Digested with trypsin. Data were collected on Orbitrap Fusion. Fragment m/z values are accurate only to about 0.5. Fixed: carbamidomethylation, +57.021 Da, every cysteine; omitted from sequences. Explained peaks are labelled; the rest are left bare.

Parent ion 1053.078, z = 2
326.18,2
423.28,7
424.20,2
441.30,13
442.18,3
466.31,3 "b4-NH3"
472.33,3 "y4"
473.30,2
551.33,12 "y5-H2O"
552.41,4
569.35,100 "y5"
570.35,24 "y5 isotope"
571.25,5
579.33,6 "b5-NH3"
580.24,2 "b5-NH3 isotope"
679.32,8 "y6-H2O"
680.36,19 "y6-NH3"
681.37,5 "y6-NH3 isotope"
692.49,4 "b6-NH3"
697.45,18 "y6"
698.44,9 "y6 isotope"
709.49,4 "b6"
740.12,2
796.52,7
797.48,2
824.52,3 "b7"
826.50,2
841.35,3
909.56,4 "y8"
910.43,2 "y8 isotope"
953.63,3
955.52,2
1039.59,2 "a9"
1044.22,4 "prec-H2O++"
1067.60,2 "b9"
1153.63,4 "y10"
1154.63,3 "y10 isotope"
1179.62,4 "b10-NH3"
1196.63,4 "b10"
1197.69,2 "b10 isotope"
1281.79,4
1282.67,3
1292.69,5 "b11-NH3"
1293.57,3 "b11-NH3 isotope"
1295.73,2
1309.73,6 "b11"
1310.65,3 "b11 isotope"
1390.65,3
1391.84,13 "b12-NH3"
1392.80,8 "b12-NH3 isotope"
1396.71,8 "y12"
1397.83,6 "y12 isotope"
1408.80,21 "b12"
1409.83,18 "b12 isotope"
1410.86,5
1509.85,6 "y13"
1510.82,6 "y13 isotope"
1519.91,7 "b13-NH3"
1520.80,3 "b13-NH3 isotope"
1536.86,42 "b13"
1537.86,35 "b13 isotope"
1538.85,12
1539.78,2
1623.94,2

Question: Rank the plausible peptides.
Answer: QILQILDQDELVQPPLDK
Probability correct: 99%

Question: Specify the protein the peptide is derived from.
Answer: SWI/SNF global transcription activator complex subunit SWP82 (SWP82, P43554), residues 45 to 62.

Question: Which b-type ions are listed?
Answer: b6, b7, b9, b10, b11, b12 and b13.